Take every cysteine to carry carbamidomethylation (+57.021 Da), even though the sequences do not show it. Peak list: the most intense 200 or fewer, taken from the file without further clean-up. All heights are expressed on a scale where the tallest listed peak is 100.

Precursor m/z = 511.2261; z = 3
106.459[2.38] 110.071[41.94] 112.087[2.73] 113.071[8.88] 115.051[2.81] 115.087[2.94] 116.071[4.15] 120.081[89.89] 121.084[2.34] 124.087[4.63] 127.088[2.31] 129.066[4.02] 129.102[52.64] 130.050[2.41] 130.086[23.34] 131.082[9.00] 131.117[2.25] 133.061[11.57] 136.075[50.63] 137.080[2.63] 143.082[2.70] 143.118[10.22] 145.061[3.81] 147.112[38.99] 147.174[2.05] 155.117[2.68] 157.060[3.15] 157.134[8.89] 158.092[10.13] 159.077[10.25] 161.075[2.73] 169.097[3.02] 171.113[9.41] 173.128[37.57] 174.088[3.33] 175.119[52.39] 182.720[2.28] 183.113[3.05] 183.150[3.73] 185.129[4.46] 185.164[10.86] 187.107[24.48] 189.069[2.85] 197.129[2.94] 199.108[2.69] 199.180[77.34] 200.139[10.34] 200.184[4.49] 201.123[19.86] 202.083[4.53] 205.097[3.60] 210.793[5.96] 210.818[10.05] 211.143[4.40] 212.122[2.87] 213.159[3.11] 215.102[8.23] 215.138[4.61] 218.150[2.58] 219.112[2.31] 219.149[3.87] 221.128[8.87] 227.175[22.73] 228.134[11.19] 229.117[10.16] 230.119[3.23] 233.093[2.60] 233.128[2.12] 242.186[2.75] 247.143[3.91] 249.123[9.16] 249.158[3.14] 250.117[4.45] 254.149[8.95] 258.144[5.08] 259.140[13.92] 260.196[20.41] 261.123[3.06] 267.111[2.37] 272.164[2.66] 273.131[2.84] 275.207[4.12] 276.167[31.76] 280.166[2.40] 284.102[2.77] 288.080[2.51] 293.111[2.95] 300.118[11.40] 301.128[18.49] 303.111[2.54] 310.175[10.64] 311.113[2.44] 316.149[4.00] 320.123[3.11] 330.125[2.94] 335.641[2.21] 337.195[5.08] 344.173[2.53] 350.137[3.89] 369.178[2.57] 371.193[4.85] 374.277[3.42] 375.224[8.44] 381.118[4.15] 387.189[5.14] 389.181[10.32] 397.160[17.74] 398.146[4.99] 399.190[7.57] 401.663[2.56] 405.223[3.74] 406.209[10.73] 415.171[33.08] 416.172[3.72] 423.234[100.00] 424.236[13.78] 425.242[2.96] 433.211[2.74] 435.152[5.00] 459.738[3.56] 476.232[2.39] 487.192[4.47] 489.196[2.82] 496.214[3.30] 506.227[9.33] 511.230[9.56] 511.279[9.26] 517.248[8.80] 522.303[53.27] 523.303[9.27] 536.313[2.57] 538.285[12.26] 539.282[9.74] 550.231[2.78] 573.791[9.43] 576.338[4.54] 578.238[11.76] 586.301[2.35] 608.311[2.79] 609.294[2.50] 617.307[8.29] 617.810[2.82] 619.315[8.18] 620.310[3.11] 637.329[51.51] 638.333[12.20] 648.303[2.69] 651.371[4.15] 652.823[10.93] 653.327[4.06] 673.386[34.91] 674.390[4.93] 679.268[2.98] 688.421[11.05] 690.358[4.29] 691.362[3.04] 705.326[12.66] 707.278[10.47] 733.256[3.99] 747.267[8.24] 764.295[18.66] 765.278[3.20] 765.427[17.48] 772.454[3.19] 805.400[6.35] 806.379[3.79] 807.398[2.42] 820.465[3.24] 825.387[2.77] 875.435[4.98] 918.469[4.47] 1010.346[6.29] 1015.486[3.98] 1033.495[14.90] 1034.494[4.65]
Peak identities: 110.071 is H immonium, 112.087 is R-NH3 immonium, 120.081 is F immonium, 121.084 is F immonium M+1, 136.075 is Y immonium, 137.080 is Y immonium M+1, 158.092 is y1-NH3, 161.075 is internal GM-CO, 175.119 is y1, 187.107 is internal DV-CO, 189.069 is internal GM, 212.122 is y3^2+, 215.102 is internal DV, 219.149 is internal VF-CO, 221.128 is internal FT-CO, 247.143 is internal VF, 249.123 is internal FT, 250.117 is a2, 259.140 is y2-NH3, 273.131 is internal YH-CO, 276.167 is y2, 293.111 is internal YE, 301.128 is internal YH, 350.137 is internal YEG, 397.160 is b3-H2O, 398.146 is b3-NH3, 405.223 is y3-H2O, 406.209 is y3-NH3, 415.171 is b3, 416.172 is b3 M+1, 423.234 is y3, 424.236 is y3 M+1, 425.242 is y3 M+2, 487.192 is internal HYEG, 511.230 is p^3+, 522.303 is y4, 523.303 is y4 M+1, 578.238 is b4, 619.315 is y5-H2O, 620.310 is y5-H2O M+1, 637.329 is y5, 638.333 is y5 M+1, 707.278 is b5, 747.267 is b6-NH3, 764.295 is b6, 825.387 is y7
Likeliest peptide: NYHYEGMDVFTR [0.99]
Formula: C68H94N18O21S
Calculated mass: 1530.6562 Da
Precursor error: +0.2 ppm
Matched intensity: 46%
Bonds covered: 9 of 11
Order not shown by the fragments: N1-H3

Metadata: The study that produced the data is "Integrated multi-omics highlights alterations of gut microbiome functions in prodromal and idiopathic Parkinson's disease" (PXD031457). Experimental condition: organism: human gut metagenome; material: feces. The digestion used trypsin. The spectra were recorded on Q Exactive HF.